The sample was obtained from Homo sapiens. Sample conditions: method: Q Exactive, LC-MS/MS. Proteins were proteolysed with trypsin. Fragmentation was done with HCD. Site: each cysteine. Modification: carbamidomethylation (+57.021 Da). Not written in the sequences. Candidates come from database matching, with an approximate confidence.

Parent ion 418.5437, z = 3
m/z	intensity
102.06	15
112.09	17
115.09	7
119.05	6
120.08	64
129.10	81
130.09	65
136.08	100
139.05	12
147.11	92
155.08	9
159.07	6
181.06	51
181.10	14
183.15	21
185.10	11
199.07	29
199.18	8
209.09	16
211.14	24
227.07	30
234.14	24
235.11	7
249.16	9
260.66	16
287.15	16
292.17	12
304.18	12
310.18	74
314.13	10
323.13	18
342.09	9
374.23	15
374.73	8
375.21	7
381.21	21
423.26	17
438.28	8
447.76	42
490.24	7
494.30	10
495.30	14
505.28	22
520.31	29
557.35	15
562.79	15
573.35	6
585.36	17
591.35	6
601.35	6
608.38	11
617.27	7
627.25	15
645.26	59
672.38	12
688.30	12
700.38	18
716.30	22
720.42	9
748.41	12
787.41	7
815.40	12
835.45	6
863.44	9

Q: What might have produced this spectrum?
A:
* EDDFRAPLYK - confident, 99%

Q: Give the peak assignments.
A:
147.11: y1
310.18: y2
423.26: y3
520.31: y4
260.66: y4(2+)
591.35: y5
374.23: y6(2+)
447.76: y7(2+)
505.28: y8(2+)
562.79: y9(2+)
129.10: y1-H2O
130.09: y1-NH3
292.17: y2-H2O
227.07: b2-H2O
342.09: b3-H2O
645.26: b5-H2O
323.13: b5-H2O(2+)
716.30: b6-H2O
102.06: a1
183.15: int PL-CO
211.14: int PL
304.18: int FR
375.21: int FRA
438.28: int RAPL
490.24: int DFRA
112.09: R-NH3 immonium
120.08: F immonium
136.08: Y immonium

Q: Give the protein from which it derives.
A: Palmitoyltransferase ZDHHC8 (ZDHHC8, Q9ULC8), residues 83 to 92 (not unique: other genes encoding it, 1).

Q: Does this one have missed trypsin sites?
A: Cleavage was missed after R5, for a total of 1.